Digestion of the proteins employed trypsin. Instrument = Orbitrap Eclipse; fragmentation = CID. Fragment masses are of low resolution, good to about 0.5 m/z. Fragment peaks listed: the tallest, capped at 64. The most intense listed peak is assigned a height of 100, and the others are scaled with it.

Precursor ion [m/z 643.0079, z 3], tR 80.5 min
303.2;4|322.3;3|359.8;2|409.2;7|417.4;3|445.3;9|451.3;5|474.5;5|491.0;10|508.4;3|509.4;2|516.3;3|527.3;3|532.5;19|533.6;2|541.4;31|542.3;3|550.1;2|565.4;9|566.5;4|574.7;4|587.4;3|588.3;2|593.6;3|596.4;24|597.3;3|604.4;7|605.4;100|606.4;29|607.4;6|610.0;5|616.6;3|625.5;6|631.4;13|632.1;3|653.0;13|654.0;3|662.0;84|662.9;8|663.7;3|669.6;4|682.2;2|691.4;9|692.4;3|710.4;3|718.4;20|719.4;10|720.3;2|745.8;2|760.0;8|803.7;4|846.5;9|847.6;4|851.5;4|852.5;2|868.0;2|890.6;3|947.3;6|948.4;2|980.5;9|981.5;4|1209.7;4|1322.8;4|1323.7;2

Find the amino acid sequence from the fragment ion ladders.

The precursor has m/z 643.0079 and charge 3+, which gives a neutral mass of 1926.002 Da.

y ions read from the C-terminal end; the starting point is water plus a proton (19.018):
y2 322.3: +303.3 = a gap that may be F + R, or M(+15.99) + R (this step gives no order)
y3 409.2: +86.9 = S
y4 508.4: +99.2 = V
y5 605.4: +97.0 = P
y6 718.4: +113.0 = L/I
y7 846.5: +128.1 = Q
Interval from the last y ion to the full peptide (MH+): 1080.5 = a stretch that the mass alone does not identify

The b ions, taken from the N-terminus, build up from a proton (1.007):
b2 604.4: +603.4 = a gap that may be L/I + W, after taking off the terminal +304.21 (this step gives no order)
b3 691.4: +87.0 = S
b4 851.5: +160.1 = C(+57.02)
b5 980.5: +129.0 = E
b7 1209.7: +229.2 = a gap that may be D + N, or Q + T (this step gives no order)
b8 1322.8: +113.1 = L/I

From b 980.5, y 846.5 and the neutral mass: 101.0 = T

Together the steps give [603.4 Da]SC[Carbamidomethyl]ETQLPVS[303.3 Da], with each open stretch written as its mass. L stands for leucine or isoleucine, which have the same mass.

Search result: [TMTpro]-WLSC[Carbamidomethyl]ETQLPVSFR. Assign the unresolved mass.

Gap 603.4 -> [TMTpro]-WL (603.371)
Gap 303.3 -> FR (303.170)
Whole peptide: calculated 1925.999 Da, measured 1926.002.

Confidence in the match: 99%
Annotation:
322.3,y2
359.8,y6++
409.2,y3
474.5,y8++
491.0,b5++
508.4,y4
532.5,b6-H2O++
541.4,b6++
596.4,b7-H2O++
604.4,b2
605.4,y5
606.4,y5 iso1
653.0,b8-H2O++
662.0,b8++
691.4,b3
692.4,b3 iso1
718.4,y6
719.4,y6 iso1
760.0,b10++
846.5,y7
847.6,y7 iso1
851.5,b4
852.5,b4 iso1
868.0,b12-H2O++
980.5,b5
981.5,b5 iso1
1209.7,b7
1322.8,b8